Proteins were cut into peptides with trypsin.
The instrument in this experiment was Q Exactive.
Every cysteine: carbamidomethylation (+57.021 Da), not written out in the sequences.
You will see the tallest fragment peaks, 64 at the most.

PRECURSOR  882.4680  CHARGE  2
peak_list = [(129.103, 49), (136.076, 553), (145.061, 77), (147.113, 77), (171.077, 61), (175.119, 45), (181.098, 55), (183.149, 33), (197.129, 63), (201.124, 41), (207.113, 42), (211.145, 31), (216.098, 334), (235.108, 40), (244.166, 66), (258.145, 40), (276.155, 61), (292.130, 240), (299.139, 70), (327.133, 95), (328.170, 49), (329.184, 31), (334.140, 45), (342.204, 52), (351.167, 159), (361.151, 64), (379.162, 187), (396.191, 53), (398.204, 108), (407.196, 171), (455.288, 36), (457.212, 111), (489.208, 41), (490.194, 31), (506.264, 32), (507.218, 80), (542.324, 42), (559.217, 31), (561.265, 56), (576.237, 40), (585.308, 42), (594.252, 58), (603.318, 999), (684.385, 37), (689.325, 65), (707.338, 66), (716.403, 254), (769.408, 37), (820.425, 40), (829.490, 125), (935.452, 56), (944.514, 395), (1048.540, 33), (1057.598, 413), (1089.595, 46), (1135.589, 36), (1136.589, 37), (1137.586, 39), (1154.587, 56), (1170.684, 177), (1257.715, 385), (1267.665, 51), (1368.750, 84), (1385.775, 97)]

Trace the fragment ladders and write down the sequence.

Precursor m/z 882.4680 at 2+ works out to 1762.921 Da neutral mass.

The y series goes from the C-terminus, and its starting value is water plus a proton (19.018):
y1 147.113: +128.095 = K
y2 276.155: +129.042 = E
y3 407.196: +131.041 = M
y4 506.264: +99.068 = V
y5 603.318: +97.054 = P
y6 716.403: +113.085 = L/I
y7 829.490: +113.087 = L/I
y8 944.514: +115.024 = D
y9 1057.598: +113.084 = L/I
y10 1170.684: +113.086 = L/I
y11 1257.715: +87.031 = S
y12 1385.775: +128.060 = Q
Delta mass, final y ion to intact peptide (MH+): 378.15 = an open gap

The b series goes from the N-terminus, and its starting value is a proton (1.007):
b2 145.061: +144.054 = maybe G + S; order not shown
b3 216.098: +71.037 = A
b4 379.162: +163.064 = Y
b5 507.218: +128.056 = Q
b6 594.252: +87.034 = S
b7 707.338: +113.086 = L/I
b8 820.425: +113.087 = L/I
b9 935.452: +115.027 = D
b10 1048.540: +113.088 = L/I

From these steps alone: (144.054 Da)AYQSLLDLLPVMEK. Read L as L or I.

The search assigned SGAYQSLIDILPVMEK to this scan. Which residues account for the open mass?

SG accounts for the 144.054 gap (calc. 144.053).
Peptide mass: 1762.918 Da (calculated).

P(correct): 99%
Matched peaks:
y1-H2O: 129.103
Imm-Y: 136.076
b2: 145.061
y1: 147.113
int(LP-CO): 183.149
int(PV): 197.129
int(SL): 201.124
int(AY-CO): 207.113
int(LP): 211.145
b3: 216.098
int(AY): 235.108
y2-H2O: 258.145
y2: 276.155
int(YQ): 292.130
int(PVM): 328.170
int(QSL): 329.184
int(LID): 342.204
a4: 351.167
b4-H2O: 361.151
b4: 379.162
y3: 407.196
int(LIDI): 455.288
int(PVME): 457.212
b5-H2O: 489.208
b5-NH3: 490.194
y4: 506.264
b5: 507.218
b6-H2O: 576.237
y5-H2O: 585.308
b6: 594.252
y5: 603.318
y12-H2O^2: 684.385
b7-H2O: 689.325
b7: 707.338
y6: 716.403
b8: 820.425
y7: 829.490
b9: 935.452
y8: 944.514
b10: 1048.540
y9: 1057.598
y10: 1170.684
y11: 1257.715
y12-NH3: 1368.750
y12: 1385.775